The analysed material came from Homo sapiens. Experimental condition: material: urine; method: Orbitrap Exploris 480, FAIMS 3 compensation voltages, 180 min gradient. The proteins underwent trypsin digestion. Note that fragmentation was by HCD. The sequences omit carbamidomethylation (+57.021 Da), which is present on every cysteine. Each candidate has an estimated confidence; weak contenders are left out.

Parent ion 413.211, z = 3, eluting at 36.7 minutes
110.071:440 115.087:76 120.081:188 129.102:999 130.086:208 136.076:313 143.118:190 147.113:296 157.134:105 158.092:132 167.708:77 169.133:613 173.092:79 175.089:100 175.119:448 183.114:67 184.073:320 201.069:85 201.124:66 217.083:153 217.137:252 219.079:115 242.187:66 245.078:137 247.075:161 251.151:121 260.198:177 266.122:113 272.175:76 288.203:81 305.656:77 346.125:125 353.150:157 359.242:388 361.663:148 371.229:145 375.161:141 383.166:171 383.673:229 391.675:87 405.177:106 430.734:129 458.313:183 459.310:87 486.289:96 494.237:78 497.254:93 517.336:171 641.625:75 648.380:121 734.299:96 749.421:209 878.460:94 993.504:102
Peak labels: y1 at 147.113; y2 at 260.198; y4 at 517.336; y5 at 648.380; y6 at 749.421; y7 at 878.460; y8 at 993.504; y8++ at 497.254; y1-H2O at 129.102; y1-NH3 at 130.086; y2-H2O at 242.187; y3-H2O at 371.229; y7-H2O++ at 430.734; a2 at 217.137; internal-DET at 346.125
Best hit: LMDETMKELK
Match confidence: firm, 99%
Monoisotopic mass: 1236.6094 Da; Intensity explained: 33%; Backbone bonds with an ion: 7 of 9; Measured neutral mass: 1236.611 Da; Termini: one end was not made by the enzyme; Residues whose order the peaks leave open: L1-M2, K7-E8